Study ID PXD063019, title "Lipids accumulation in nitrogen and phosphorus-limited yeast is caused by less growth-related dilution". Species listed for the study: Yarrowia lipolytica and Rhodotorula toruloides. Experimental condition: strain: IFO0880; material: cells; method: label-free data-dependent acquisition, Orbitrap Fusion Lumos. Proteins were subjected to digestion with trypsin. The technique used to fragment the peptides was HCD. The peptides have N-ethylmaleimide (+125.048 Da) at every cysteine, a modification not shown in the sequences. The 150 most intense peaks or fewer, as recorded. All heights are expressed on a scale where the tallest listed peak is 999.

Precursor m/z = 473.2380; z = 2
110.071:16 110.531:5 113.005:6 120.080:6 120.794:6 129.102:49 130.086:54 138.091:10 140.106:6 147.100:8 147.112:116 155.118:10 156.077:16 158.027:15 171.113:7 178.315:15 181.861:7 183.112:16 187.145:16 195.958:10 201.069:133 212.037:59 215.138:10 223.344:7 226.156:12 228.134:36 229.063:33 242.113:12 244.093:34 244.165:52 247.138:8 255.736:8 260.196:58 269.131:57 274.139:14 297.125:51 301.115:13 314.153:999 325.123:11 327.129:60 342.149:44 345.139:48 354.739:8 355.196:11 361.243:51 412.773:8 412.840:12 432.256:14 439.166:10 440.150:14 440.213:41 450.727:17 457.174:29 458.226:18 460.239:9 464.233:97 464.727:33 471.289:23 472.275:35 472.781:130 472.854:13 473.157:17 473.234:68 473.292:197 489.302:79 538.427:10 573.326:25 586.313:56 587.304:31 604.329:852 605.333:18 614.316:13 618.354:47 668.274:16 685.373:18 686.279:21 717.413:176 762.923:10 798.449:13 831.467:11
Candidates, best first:
* CIDQTLK, probability 99%
Modified residues: only the fixed ones; Calculated monoisotopic mass: 944.4637 Da; Mass error: -2.4 ppm; Specificity: one end was not made by the enzyme
Peaks accounted for: y1-H2O+ = 129.102, y1-NH3+ = 130.086, y1+ = 147.112, int(TL-CO) = 187.145, a1+ = 201.069, int(TL) = 215.138, int(DQ) = 244.093, y2+ = 260.196, a2+ = 314.153, int(DQT-H2O) = 327.129, b2+ = 342.149, int(DQT) = 345.139, y3+ = 361.243, b3-H2O+ = 439.166, b3+ = 457.174, int(IDQT) = 458.226, parent-H2O++ = 464.233, parent-NH3++ = 464.727, y4-H2O+ = 471.289, y4+ = 489.302, y5-H2O+ = 586.313, y5-NH3+ = 587.304, y5+ = 604.329, y5+ 13C = 605.333, b5-H2O+ = 668.274, b5+ = 686.279, y6+ = 717.413